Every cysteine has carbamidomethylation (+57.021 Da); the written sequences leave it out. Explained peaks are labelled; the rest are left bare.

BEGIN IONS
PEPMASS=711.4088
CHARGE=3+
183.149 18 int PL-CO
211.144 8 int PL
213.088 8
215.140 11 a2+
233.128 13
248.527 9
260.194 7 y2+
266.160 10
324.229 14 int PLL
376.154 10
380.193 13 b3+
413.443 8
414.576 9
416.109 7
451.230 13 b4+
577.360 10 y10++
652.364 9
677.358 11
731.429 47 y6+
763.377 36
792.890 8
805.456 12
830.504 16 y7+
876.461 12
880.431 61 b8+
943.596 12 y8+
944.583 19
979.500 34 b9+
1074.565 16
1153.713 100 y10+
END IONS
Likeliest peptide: ELHAPFGQVPLLVIDDKIK
Match probability: 90%
Not ruled out: none found
Modified residues: none | Error: +0.2 ppm | Explained intensity: 65% | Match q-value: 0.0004 | Protein match: Glutathione transferase (NEMVEDRAFT_v1g162659, A7RTW9) | Precursor neutral mass: 2131.205 Da

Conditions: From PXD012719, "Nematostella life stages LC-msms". The sample originates from Nematostella vectensis. The protease used was trypsin. Mass spectrometer used: Q Exactive. Peaks come from MaxQuant's processed lists, in which most multiply charged fragments are given as 1+.